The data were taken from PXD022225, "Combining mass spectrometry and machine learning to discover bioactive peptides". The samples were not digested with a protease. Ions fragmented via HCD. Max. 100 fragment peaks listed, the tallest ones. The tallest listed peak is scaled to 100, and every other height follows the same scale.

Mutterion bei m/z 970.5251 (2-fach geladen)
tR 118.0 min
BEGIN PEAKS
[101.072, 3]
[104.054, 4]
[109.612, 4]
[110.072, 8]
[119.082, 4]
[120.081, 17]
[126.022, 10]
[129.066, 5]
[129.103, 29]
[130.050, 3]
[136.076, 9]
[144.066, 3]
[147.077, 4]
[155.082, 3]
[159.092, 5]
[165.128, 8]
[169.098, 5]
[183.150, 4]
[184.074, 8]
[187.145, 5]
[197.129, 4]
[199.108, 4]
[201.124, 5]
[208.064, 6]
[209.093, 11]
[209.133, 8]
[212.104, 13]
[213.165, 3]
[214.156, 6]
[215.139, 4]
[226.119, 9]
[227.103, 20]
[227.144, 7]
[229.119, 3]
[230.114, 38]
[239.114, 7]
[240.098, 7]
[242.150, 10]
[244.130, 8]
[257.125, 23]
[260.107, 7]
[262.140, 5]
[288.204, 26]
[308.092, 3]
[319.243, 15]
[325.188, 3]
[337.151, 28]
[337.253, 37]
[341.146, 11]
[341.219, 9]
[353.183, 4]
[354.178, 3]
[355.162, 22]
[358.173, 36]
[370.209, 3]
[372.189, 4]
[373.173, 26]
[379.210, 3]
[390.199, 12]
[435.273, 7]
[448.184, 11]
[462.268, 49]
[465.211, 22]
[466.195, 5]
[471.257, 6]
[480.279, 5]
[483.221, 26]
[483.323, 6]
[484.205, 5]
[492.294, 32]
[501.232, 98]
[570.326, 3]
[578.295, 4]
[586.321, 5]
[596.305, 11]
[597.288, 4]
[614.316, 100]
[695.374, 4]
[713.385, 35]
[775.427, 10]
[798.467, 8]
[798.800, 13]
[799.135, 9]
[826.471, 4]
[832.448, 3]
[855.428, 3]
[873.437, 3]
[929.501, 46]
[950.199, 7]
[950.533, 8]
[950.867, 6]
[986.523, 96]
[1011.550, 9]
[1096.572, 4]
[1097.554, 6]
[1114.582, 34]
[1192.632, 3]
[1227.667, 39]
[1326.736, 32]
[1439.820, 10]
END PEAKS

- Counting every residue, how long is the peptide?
  17 residues.

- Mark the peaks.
    288.20 y(2)
  435.27 y(3)
  492.29 y(4)
  775.43 y(6)
  832.45 y(7)
  929.50 y(8)
  986.52 y(9)
  1114.58 y(10)
  1227.67 y(11)
  1326.74 y(12)
  1439.82 y(13)
  144.07 b(1)
  373.17 b(3)
  501.23 b(4)
  614.32 b(5)
  713.39 b(6)
  826.47 b(7)
  1011.55 b(9)
  1097.55 y(10)-NH3
  227.10 b(2)-H2O
  355.16 b(3)-H2O
  483.22 b(4)-H2O
  484.21 b(4)-NH3
  596.31 b(5)-H2O
  597.29 b(5)-NH3
  695.37 b(6)-H2O
  586.32 a(5)
  155.08 GP internal
  212.10 GPG internal
  214.16 QI-CO internal
  230.11 TQ internal
  242.15 QI internal
  257.13 QQ internal
  341.22 QIV internal
  358.17 TQQ internal
  370.21 QQI internal
  471.26 TQQI internal
  101.07 Q immonium
  120.08 F immonium
  159.09 W immonium

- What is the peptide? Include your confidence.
  [Acetyl]-TTQQIVLQGPGPWGFRL
Estimated probability: 99%

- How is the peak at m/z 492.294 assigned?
  The peak at m/z 492.294 is assigned to y(4), which represents the last 4 residues (GFRL), charge 1+.